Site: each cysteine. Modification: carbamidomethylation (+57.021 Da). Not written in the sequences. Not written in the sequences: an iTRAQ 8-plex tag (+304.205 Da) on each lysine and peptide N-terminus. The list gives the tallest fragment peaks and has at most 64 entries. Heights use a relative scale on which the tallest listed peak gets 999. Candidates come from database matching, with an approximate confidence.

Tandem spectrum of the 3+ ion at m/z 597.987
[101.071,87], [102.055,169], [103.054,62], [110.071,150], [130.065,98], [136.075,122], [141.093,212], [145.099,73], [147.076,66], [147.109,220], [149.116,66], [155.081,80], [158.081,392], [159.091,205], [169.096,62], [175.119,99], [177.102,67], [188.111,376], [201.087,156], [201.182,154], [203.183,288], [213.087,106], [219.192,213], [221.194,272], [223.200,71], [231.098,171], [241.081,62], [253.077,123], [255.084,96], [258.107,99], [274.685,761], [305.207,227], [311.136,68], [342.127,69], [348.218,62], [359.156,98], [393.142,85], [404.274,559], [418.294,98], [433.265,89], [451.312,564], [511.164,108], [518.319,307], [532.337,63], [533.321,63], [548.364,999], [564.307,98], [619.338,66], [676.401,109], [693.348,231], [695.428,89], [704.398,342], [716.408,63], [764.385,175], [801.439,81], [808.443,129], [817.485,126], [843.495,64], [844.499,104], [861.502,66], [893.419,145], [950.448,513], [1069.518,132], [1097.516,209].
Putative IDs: {"VCEAEGFFPK": "very high"}
Mods: only the fixed ones
Elemental formula: C68[13C]14H126N18[15N]2O22S
Calculated mass: 1790.9487 Da
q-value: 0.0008
Source protein: Peritrophin-44-like protein (C7M84_000706, A0A423TVS6)
Location: 222-231
Protein's organism: Penaeus vannamei
Observed mass: 1790.939 Da
Stretches of unproven order: none
Ions assigned: imm E (102.055), int. AEG (258.107), y2 2+ (274.685), whole tag (305.207), y3 2+ (348.218), b1 (404.274), y1 (451.312), y2 (548.364), b2 (564.307), b3 (693.348), y3 (695.428), b4 (764.385), b5 (893.419), b6 (950.448), a7 (1069.518), b7 (1097.516)

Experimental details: Sample organism: Penaeus vannamei. enzyme=trypsin. Which instrument? Q Exactive HF.